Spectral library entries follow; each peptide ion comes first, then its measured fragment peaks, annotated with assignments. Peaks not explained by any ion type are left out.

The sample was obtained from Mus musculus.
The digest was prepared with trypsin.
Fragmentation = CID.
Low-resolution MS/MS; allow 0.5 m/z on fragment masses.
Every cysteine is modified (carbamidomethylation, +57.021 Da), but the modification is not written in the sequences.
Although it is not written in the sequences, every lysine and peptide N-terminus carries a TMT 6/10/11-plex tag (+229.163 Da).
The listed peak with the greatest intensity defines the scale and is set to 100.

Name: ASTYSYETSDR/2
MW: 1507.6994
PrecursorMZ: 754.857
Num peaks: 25
301.26 7 b1
388.24 6 b2
478.19 25 y4
489.31 7 b3
607.20 3 y5
624.32 2 a4
634.23 2 b4-H2O
652.31 11 b4
711.33 2 a5
721.30 4 b5-H2O
739.56 22 b5
745.85 100 p-H2O 2+
770.29 3 y6
857.29 7 y7
884.31 4 b6-H2O
902.43 12 b6
1020.39 9 y8
1031.55 44 b7
1121.40 9 y9
1132.43 9 b8
1133.51 2 b8 iso1
1208.54 23 y10
1219.43 3 b9
1316.47 3 b10-H2O
1334.66 64 b10
Reliability: 0.99

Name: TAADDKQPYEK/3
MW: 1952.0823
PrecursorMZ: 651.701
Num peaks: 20
376.15 11 y1
402.20 3 b2
473.10 2 b3
505.16 6 y2
530.78 7 b6 2+
588.16 27 b4
589.33 4 b4 iso1
594.73 45 b7 2+
625.86 100 y6 2+
643.29 7 b8 2+
645.65 31 p-H2O 3+
683.30 48 y7 2+
703.13 38 b5
704.08 5 b5 iso1
740.83 6 y8 2+
765.21 27 y4
766.24 6 y4 iso1
776.44 6 y9 2+
789.43 14 b10 2+
811.79 13 y10 2+
Reliability: 0.99

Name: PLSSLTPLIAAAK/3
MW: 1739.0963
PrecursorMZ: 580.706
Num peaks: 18
376.23 45 y1
377.20 8 y1 iso1
414.88 5 b6 2+
429.28 2 y2-H2O
447.27 38 y2
456.79 3 y7 2+
463.28 3 b7 2+
518.24 18 y3
519.79 20 b8 2+
567.47 7 b9-H2O 2+
574.92 13 p-H2O 3+
589.29 11 y4
590.33 4 y4 iso1
612.03 63 b10 2+
647.55 100 b11 2+
683.40 61 b12 2+
828.27 16 b6
829.31 4 b6 iso1
Reliability: 0.99